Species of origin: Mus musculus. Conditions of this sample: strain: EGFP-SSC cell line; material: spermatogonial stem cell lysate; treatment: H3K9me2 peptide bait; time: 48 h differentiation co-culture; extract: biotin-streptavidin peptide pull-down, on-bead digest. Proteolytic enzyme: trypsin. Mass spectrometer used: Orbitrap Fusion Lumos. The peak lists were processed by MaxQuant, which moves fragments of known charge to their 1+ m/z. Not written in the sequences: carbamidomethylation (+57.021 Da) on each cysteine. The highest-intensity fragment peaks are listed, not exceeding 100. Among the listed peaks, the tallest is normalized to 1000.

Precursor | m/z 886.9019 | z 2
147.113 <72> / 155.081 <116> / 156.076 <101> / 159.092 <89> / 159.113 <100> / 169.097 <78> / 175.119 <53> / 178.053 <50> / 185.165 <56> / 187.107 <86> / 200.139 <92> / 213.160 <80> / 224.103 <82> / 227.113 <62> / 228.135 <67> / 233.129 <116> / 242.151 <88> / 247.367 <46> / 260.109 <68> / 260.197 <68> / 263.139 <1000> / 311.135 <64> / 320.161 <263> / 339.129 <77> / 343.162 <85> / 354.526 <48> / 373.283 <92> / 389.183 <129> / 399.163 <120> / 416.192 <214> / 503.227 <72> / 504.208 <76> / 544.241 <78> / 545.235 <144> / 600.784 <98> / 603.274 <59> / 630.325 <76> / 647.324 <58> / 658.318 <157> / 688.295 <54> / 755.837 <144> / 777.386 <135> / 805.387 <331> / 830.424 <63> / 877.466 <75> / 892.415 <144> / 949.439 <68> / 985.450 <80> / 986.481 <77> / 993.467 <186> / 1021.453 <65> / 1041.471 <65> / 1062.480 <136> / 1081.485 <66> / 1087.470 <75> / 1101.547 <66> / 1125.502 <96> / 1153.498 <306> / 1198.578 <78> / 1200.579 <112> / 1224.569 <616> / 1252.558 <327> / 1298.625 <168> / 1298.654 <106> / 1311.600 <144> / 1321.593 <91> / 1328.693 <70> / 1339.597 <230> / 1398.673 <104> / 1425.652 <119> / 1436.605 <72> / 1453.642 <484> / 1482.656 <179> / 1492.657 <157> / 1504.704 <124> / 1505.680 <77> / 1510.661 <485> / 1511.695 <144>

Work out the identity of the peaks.
y2 +PF 263.139
y3 +G 320.161
b4 416.192
b5 +E 545.235
b6 +L 658.318
b7 +F 805.387
b8 +S 892.415
b9 +T 993.467
b10 +C 1153.498
b11 +V 1252.558
b12 +S 1339.597
b13 +N 1453.642
b14 +G 1510.661
b14²⁺ 755.837
y5-H2O 503.227
y5-NH3 504.208
y6-NH3 603.274
b4-NH3 399.163
b12-H2O 1321.593
b13-NH3 1436.605
b14-H2O 1492.657
a6 630.325
a7 777.386
a10 1125.502
a11 1224.569
a12 1311.600
a13 1425.652
int(GP) 155.081
int(VS-CO) 159.113
int(VS-H2O) 169.097
int(VS) 187.107
int(CV) 260.109

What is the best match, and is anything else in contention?
RGSDELFSTCVSNGPF
Certainty: 0.99
Competing matches: none close